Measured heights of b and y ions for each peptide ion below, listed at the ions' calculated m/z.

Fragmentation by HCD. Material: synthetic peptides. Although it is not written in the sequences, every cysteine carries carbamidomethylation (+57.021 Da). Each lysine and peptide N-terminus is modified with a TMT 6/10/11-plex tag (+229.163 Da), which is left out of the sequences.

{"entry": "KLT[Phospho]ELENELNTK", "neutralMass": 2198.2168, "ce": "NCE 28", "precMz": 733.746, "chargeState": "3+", "peaks": [[294.218,100,"b1++"],[350.760,220,"b2++"],[376.276,410,"y1"],[441.267,290,"b3++"],[474.272,50,"y6++"],[477.323,410,"y2"],[505.788,250,"b4++"],[538.793,30,"y7++"],[562.330,570,"b5++"],[591.366,1000,"y3"],[626.851,850,"b6++"],[683.873,440,"b7++"],[704.450,710,"y4"],[748.394,890,"b8++"],[804.936,410,"b9++"],[833.493,210,"y5"],[861.958,140,"b10++"],[947.536,360,"y6"],[1076.578,270,"y7"],[1123.653,30,"b5"],[1189.663,100,"y8"],[1318.705,160,"y9"]]}

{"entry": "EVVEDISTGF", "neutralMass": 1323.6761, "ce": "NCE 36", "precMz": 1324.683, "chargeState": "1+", "peaks": [[359.213,540,"b1"],[458.281,490,"b2"],[557.350,260,"b3"],[686.392,180,"b4"],[801.419,1000,"b5"],[914.503,80,"b6"],[1001.535,50,"b7"]]}

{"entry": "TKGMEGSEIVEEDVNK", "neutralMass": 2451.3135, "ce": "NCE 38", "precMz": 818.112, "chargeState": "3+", "peaks": [[331.218,30,"b1"],[344.742,20,"b2++"],[373.252,20,"b3++"],[376.276,190,"y1"],[438.772,40,"b4++"],[490.319,270,"y2"],[503.294,140,"b5++"],[531.805,80,"b6++"],[575.321,200,"b7++"],[589.387,220,"y3"],[639.842,1000,"b8++"],[696.384,310,"b9++"],[704.414,140,"y4"],[745.918,110,"b10++"],[810.439,60,"b11++"],[833.457,120,"y5"],[874.961,10,"b12++"],[876.538,20,"b4"],[932.474,40,"b13++"],[962.499,150,"y6"],[1005.580,20,"b5"],[1061.568,90,"y7"],[1149.634,40,"b7"],[1174.652,20,"y8"],[1278.676,50,"b8"],[1391.760,20,"b9"]]}

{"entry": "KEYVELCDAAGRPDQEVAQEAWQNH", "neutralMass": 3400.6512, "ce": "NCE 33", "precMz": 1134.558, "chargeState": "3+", "peaks": [[156.077,1000,"y1"],[270.120,750,"y2"],[358.739,40,"b2++"],[398.178,300,"y3"],[489.805,50,"b4++"],[554.326,160,"b5++"],[584.258,350,"y4"],[587.428,220,"b1"],[610.868,80,"b6++"],[655.295,250,"y5"],[690.883,60,"b7++"],[716.471,140,"b2"],[748.397,280,"b8++"],[783.916,140,"b9++"],[784.337,70,"y6"],[819.434,100,"b10++"],[879.534,90,"b3"],[912.396,30,"y7"],[925.995,350,"b12++"],[953.943,210,"y17++"],[978.602,100,"b4"],[983.433,90,"y8"],[1032.035,930,"b14++"],[1082.501,110,"y9"],[1096.065,100,"b15++"],[1107.645,140,"b5"],[1160.586,320,"b16++"],[1210.120,360,"b17++"],[1220.729,60,"b6"],[1245.639,320,"b18++"],[1309.668,260,"b19++"],[1339.603,80,"y11"],[1374.189,630,"b20++"],[1409.708,630,"b21++"],[1495.787,310,"b8"],[1502.747,340,"b22++"],[1566.777,220,"b23++"],[1623.798,150,"b24++"],[1637.861,40,"b10"]]}

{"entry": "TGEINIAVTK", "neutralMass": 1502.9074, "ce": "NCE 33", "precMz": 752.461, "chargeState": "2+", "peaks": [[331.218,320,"b1"],[376.276,600,"y1"],[388.239,120,"b2"],[477.323,830,"y2"],[517.282,880,"b3"],[576.392,510,"y3"],[630.366,400,"b4"],[647.429,870,"y4"],[744.409,1000,"b5"],[760.513,290,"y5"],[857.493,600,"b6"],[874.556,470,"y6"],[928.530,580,"b7"],[987.640,310,"y7"],[1027.599,510,"b8"],[1116.683,60,"y8"],[1128.646,170,"b9"],[1173.704,230,"y9"]]}

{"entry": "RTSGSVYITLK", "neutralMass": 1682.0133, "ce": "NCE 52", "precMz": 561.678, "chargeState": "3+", "peaks": [[193.639,50,"b1++"],[244.163,20,"b2++"],[316.190,80,"b4++"],[359.706,380,"b5++"],[376.276,1000,"y1"],[386.271,140,"b1"],[409.240,120,"b6++"],[489.360,370,"y2"],[490.772,60,"b7++"],[574.351,30,"b3"],[590.407,410,"y3"],[631.372,110,"b4"],[703.492,70,"y4"],[718.405,320,"b5"],[817.473,160,"b6"],[980.536,50,"b7"]]}

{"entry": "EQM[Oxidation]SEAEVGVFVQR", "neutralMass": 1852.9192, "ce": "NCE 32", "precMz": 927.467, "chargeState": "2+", "peaks": [[175.119,770,"y1"],[303.178,170,"y2"],[359.213,1000,"b1"],[402.246,250,"y3"],[487.271,630,"b2"],[549.314,270,"y4"],[634.307,150,"b3"],[648.383,80,"y5"],[705.404,420,"y6"],[721.339,80,"b4"],[804.473,690,"y7"],[850.381,200,"b5"],[921.419,130,"b6"],[933.515,200,"y8"],[1004.552,560,"y9"],[1050.461,340,"b7"],[1133.595,340,"y10"],[1149.530,160,"b8"],[1206.551,210,"b9"],[1220.627,490,"y11"],[1305.619,190,"b10"],[1367.662,60,"y12"],[1452.688,90,"b11"],[1495.721,70,"y13"],[1551.756,60,"b12"],[1679.815,50,"b13"]]}

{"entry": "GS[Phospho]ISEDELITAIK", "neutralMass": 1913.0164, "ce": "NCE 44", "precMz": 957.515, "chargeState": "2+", "peaks": [[287.192,470,"b1"],[376.276,1000,"y1"],[454.190,60,"b2"],[489.360,310,"y2"],[560.397,260,"y3"],[661.445,320,"y4"],[774.529,90,"y5"],[887.613,30,"y6"],[898.376,40,"b6"],[1027.418,70,"b7"],[1131.682,20,"y8"]]}